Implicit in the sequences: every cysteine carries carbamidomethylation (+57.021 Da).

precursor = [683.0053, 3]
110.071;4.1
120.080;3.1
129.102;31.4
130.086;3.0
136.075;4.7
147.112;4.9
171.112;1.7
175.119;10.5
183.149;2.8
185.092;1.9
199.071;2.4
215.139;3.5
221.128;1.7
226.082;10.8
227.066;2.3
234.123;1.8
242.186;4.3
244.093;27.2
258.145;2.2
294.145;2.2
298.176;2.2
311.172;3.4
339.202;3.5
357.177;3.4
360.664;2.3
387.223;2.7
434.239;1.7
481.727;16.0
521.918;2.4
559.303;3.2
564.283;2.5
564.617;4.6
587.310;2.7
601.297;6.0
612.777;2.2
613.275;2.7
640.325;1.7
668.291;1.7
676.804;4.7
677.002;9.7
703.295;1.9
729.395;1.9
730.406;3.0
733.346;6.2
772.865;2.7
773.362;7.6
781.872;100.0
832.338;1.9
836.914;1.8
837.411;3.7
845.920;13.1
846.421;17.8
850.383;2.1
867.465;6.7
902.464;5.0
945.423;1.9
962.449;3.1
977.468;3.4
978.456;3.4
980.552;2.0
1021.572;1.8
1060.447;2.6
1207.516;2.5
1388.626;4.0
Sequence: ENIKPLQFDLENCRDR
How sure: firm, 99%
Mods: only the fixed ones | Precursor error: -0.6 ppm | Intensity explained: 71% | Cleavages seen: 9 of 15 | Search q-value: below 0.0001 | Measured neutral mass: 2045.994 Da
Labelled peaks: 120.080 is imm F; 175.119 is y1; 226.082 is b2-H2O; 227.066 is b2-NH3; 242.186 is internal-IK; 244.093 is b2; 339.202 is b6-H2O 2+; 357.177 is b3; 360.664 is y5 2+; 481.727 is y7 2+; 564.283 is y13 3+; 564.617 is y13 3+ iso1; 601.297 is internal-PLQFD; 612.777 is y9 2+; 613.275 is y9 2+ iso1; 668.291 is y10-NH3 2+; 676.804 is y10 2+; 677.002 is precursor-H2O 3+; 703.295 is y5-NH3; 733.346 is y11 2+; 772.865 is y12-H2O 2+; 773.362 is y12-NH3 2+; 781.872 is y12 2+; 832.338 is y6-NH3; 836.914 is y13-H2O 2+; 837.411 is y13-NH3 2+; 845.920 is y13 2+; 846.421 is y13 2+ iso1; 902.464 is y14 2+; 945.423 is y7-NH3; 962.449 is y7; 1060.447 is y8-NH3; 1207.516 is y9-NH3

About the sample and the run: The sample under study is from Prevotella intermedia ATCC 25611 = DSM 20706. Conditions of this sample: strain: ATCC 25611; medium: brain-heart infusion and tryptic soy broth with hemin, vitamin K and cysteine; time: 24 h growth. The proteins had been digested by trypsin. Spectra from Orbitrap Fusion Lumos.